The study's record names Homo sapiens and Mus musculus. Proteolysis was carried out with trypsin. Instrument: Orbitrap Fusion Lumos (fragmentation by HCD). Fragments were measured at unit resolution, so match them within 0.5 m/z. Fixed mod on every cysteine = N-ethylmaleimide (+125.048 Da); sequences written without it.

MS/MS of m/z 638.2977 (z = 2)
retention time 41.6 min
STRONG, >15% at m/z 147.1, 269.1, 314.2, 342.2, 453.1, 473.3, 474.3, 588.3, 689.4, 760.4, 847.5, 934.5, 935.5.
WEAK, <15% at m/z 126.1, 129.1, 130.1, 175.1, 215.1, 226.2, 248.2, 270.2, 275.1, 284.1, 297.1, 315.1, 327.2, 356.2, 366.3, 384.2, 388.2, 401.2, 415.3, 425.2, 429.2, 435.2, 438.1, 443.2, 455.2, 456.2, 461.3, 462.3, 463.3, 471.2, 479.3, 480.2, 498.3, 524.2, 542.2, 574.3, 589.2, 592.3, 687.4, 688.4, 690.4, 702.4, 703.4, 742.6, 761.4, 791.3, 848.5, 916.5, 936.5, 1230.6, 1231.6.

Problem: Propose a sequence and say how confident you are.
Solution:
* CLSSATDPQTK, 0.99

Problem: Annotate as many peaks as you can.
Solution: y1-H2O (129.1); y1 (147.1); y2 (248.2); a2 (314.2); b2 (342.2); a3 (401.2); y8-H2O^2 (415.3); b3 (429.2); y4-H2O (455.2); y4 (473.3); y4+i (474.3); b4-H2O (498.3); y5 (588.3); y5+i (589.2); b6 (688.4); y6 (689.4); y6+i (690.4); y7 (760.4); y7+i (761.4); y8 (847.5); y8+i (848.5); y9-H2O (916.5); y9 (934.5); y9+i (935.5)

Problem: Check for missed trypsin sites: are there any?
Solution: Missed cleavages: none.

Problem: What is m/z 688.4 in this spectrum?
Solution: The peak at m/z 688.4 is b6: the first 6 residues (CLSSAT), charge 1+.

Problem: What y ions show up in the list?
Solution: y1, y2, y4, y5, y6, y7, y8 and y9.